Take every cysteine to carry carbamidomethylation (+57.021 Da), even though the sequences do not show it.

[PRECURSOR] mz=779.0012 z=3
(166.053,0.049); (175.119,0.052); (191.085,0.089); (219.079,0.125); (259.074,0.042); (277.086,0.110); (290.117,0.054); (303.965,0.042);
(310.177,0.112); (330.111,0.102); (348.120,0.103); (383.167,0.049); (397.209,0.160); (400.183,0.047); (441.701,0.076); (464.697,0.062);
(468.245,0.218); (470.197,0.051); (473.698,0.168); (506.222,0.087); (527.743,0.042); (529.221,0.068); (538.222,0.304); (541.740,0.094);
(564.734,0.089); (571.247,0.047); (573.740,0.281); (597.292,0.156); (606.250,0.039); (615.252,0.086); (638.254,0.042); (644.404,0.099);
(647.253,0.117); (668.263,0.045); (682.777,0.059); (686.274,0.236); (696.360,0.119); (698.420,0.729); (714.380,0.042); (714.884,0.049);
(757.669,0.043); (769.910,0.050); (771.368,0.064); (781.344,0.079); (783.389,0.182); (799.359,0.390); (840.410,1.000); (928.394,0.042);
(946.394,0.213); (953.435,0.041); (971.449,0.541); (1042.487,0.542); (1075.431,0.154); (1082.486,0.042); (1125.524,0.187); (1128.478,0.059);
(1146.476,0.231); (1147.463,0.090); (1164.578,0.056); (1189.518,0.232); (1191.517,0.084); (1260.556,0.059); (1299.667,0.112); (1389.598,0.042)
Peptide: ASSHSTDLM(+15.99)EAM(+15.99)AMGSVEASYK (99%)
PTMs: oxidation on M9 and oxidation on M12; Monoisotopic mass: 2333.9814 Da; Mass error: +0.2 ppm; Explained intensity: 78%; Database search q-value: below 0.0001; Protein's organism: Mus musculus; Measured neutral mass: 2333.982 Da; Order taken from the database: A1-H4, Y21-K22
Peak identities: int AM(+15.99)-CO at 191.085, int AM(+15.99) at 219.079, int M(+15.99)E-H2O at 259.074, int M(+15.99)E at 277.086, int AM(+15.99)A at 290.117, y2+ at 310.177, int M(+15.99)EA-H2O at 330.111, int M(+15.99)EA at 348.120, b4+ at 383.167, y3+ at 397.209, b8++ at 400.183, b9-H2O++ at 464.697, y4+ at 468.245, b5+ at 470.197, b9++ at 473.698, b10-H2O++ at 529.221, b10++ at 538.222, b11-H2O++ at 564.734, b6+ at 571.247, b11++ at 573.740, y5+ at 597.292, b12-H2O++ at 638.254, b12++ at 647.253, b7-H2O+ at 668.263, b13++ at 682.777, b7+ at 686.274, y6+ at 696.360, parent-CH4SO+++ at 757.669, a8+ at 771.368, b8-H2O+ at 781.344, y7+ at 783.389, b8+ at 799.359, y8+ at 840.410, b9+ at 946.394, y9-H2O+ at 953.435, y9+ at 971.449, y10+ at 1042.487, b10+ at 1075.431, y11-CH4SO+ at 1125.524, b11+ at 1146.476, y11+ at 1189.518, y12+ at 1260.556, y13+ at 1389.598

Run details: The specimen is from Mus musculus. The proteins underwent trypsin digestion. The spectra come from Q Exactive HF, and fragmentation was by HCD.